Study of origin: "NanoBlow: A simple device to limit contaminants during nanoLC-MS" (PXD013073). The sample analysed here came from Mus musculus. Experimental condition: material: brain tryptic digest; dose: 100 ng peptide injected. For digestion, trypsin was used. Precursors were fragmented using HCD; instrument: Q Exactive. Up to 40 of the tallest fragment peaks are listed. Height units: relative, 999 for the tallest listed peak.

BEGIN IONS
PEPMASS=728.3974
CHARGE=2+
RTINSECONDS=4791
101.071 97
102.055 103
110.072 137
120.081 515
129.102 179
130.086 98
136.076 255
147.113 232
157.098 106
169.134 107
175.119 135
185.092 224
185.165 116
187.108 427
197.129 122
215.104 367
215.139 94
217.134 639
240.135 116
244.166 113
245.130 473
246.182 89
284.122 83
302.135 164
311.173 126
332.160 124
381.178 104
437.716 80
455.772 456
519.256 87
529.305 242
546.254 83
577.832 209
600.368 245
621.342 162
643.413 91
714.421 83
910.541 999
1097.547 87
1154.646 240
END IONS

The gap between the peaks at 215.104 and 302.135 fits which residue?
The gap is 87.031, which matches serine (S), residue mass 87.032.

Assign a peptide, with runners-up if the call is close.
DVSPFPVNPGSIVK (99%)

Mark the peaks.
120.081 is Imm-F | 129.102 is y1-H2O | 130.086 is y1-NH3 | 147.113 is y1 | 157.098 is int SP-CO | 169.134 is int PV-CO | 185.092 is int SP | 187.108 is a2 | 197.129 is int PV | 215.104 is b2 | 217.134 is int PF-CO | 245.130 is int PF | 246.182 is y2 | 284.122 is b3-H2O | 302.135 is b3 | 311.173 is int PVN | 332.160 is int SPF | 381.178 is b4-H2O | 455.772 is y9++ | 529.305 is y10++ | 546.254 is b5 | 577.832 is y11++ | 600.368 is y6 | 621.342 is y12++ | 714.421 is y7 | 910.541 is y9 | 1097.547 is b11 | 1154.646 is y11

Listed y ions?
y1, y2, y6, y7, y9, y10, y11 and y12.

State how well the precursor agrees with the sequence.
Calculation gives m/z 728.3957, hence an error of +2.3 ppm.